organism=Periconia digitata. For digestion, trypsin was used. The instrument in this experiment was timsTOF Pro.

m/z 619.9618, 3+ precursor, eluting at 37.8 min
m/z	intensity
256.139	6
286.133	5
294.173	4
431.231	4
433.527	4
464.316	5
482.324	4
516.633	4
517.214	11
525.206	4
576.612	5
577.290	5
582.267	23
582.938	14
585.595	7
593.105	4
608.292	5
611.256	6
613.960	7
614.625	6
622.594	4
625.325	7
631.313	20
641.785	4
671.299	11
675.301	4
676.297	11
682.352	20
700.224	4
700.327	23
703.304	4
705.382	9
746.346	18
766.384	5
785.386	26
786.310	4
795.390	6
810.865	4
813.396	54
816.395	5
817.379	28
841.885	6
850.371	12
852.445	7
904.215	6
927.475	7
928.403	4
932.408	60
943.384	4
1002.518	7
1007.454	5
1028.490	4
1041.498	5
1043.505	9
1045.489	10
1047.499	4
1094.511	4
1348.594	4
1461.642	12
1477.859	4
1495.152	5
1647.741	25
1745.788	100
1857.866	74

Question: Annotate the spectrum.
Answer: 1857.866 prec | 932.408 y8 | 813.396 b7 | 817.379 y7 | 1647.741 y14 | 582.267 y15 3+ | 631.313 y5 | 682.352 b6 | 746.346 y6 | 1461.642 y13 | 1045.489 y9 | 625.325 b5 | 613.960 prec-H2O 3+ | 795.390 b7-H2O | 1041.498 b9 | 1094.511 b10-H2O | 431.231 y3 | 1348.594 y12

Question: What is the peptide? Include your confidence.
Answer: LPWLDGMLDADEAHFK
Chance of being right: 99%